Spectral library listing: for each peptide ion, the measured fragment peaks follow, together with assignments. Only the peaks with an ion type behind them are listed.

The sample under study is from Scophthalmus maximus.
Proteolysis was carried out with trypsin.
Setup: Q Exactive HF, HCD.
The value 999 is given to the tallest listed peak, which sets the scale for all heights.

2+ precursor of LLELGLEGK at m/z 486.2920
129.102|809 y1-H2O
130.086|40 y1-NH3
147.113|90 y1
199.181|919 a2
204.134|128 y2
227.175|377 b2
300.157|60 int. ELG
315.166|68 y3-H2O
333.176|144 y3
356.218|101 b3
413.237|47 int. LELG
446.259|57 y4
503.283|315 y5
616.368|362 y6
727.397|231 y7-H2O
745.410|999 y7
858.499|302 y8
Reliability: firm

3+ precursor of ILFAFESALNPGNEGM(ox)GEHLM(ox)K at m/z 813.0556
120.081|612 Imm-F
129.102|83 y1-H2O
147.112|67 y1
191.118|158 int. FA-CO
199.181|999 a2
219.113|204 int. FA
227.175|924 b2
228.135|75 int. LN
233.165|96 int. LF-CO
261.160|106 int. LF
277.118|130 y2-NH3
294.149|112 y2
332.197|193 int. LFA
348.156|62 int. AFE
366.181|113 int. FAF
374.244|310 b3
445.283|141 b4
495.224|88 int. FAFE
544.289|96 y4
634.289|235 y12-CH4SO(2+)
657.783|75 y12-NH3(2+)
666.288|686 y12(2+)
714.798|69 y13-NH3(2+)
723.308|238 y13(2+)
730.357|98 y6
779.864|94 y14(2+)
815.376|105 y15(2+)
850.372|73 y16-NH3(2+)
858.888|228 y16(2+)
870.418|68 y8-CH4SO
914.905|85 y17-NH3(2+)
923.408|169 y17(2+)
934.413|183 y8
964.946|106 y18-CH4SO(2+)
996.945|253 y18(2+)
1000.460|97 y19-CH4SO(2+)
1032.468|143 y19(2+)
1063.454|83 y9
1074.003|87 y20-CH4SO(2+)
1074.498|136 y20-CH4SO(2+) 13C
1106.004|200 y20(2+)
1177.490|81 y10
1234.540|77 y11
1267.573|389 y12-CH4SO
1313.544|69 y12-H2O
1314.541|74 y12-NH3
1331.573|886 y12
1381.613|117 y13-CH4SO
1445.618|207 y13
Reliability: firm

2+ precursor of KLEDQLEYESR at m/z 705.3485
136.075|40 Imm-Y
175.119|129 y1
215.139|39 int. LE-CO
224.176|71 b2-H2O
225.159|45 b2-NH3
242.185|169 b2
243.134|38 int. LE
262.151|382 y2
353.218|72 b3-H2O
371.230|155 b3
391.191|67 y3
486.260|209 b4
554.253|197 y4
597.283|70 b5-NH3
614.314|55 b5
683.300|312 y5
696.347|194 prec-H2O(2+)
696.839|492 prec-NH3(2+)
727.399|71 b6
796.385|310 y6
839.408|35 b7-NH3
856.442|86 b7
906.430|61 y7-H2O
907.415|96 y7-NH3
924.444|546 y7
1019.497|69 b8
1039.468|475 y8
1148.546|131 b9
1150.500|110 y9-H2O
1168.511|999 y9
1281.594|630 y10
Reliability: firm

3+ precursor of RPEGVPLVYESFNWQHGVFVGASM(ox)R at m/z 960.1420
110.071|90 Imm-H
120.080|52 Imm-F
136.076|46 Imm-Y
157.109|32 y1-H2O
159.091|91 Imm-W
175.119|41 y1
254.161|40 b2
383.202|40 b3
473.248|36 y5-CH4SO
506.770|46 y10-CH4SO(2+)
537.244|102 y5
538.769|154 y10(2+)
539.283|126 b5
570.805|36 b10(2+)
594.287|26 y11-NH3(2+)
605.314|40 b11-H2O(2+)
636.311|63 y6
695.835|53 y12(2+)
719.386|54 y7-CH4SO
744.874|35 b13(2+)
749.434|58 b7
752.864|37 y13(2+)
783.381|125 y7
829.413|27 b14-NH3(2+)
837.917|99 b14(2+)
848.501|148 b8
869.911|50 y15(2+)
875.473|120 y9-CH4SO
882.458|43 y8
893.440|29 b15-NH3(2+)
938.811|999 prec-CH4SO(3+)
954.139|107 prec-H2O(3+)
954.471|335 prec-NH3(3+)
970.476|109 b16(2+)
998.985|80 b17(2+)
1011.570|45 b9
1012.536|108 y10-CH4SO
1048.531|120 b18(2+)
1076.530|179 y10
1122.062|73 b19(2+)
1140.596|110 b10
1170.569|28 y20(2+)
1171.588|91 b20(2+)
1204.586|65 y11
1227.631|44 b11
1235.624|29 b22(2+)
1374.720|45 b12
1488.750|97 b13
1674.831|46 b14
1802.897|75 b15
Reliability: firm

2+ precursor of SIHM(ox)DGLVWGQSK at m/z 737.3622
110.071|390 Imm-H
129.102|152 y1-H2O
130.086|38 y1-NH3
147.113|106 y1
159.091|48 Imm-W
173.128|167 a2
201.124|53 b2
216.134|32 y2-H2O
234.145|223 y2
285.101|53 int. HM(ox)
320.172|118 b3-H2O
338.182|373 b3
372.165|31 int. WGQ
400.129|39 int. HM(ox)D
419.225|260 y4
421.219|40 b4-CH4SO
485.221|66 b4
536.248|34 b5-CH4SO
600.244|72 b5
605.304|992 y5
628.300|49 y11-H2O(2+)
637.303|999 y11(2+)
704.373|131 y6
705.362|550 prec-CH4SO(2+)
728.348|111 prec-H2O(2+)
742.351|46 a7
770.352|129 b7
805.420|78 b8-CH4SO
841.422|34 a8
869.418|197 b8
874.480|175 y8
989.507|293 y9
991.493|34 b9-CH4SO
1055.507|66 b9
1072.544|256 y10-CH4SO
1112.528|37 b10
1136.540|256 y10
1176.579|35 b11-CH4SO
1209.594|54 y11-CH4SO
1240.571|40 b11
1273.595|64 y11
Reliability: firm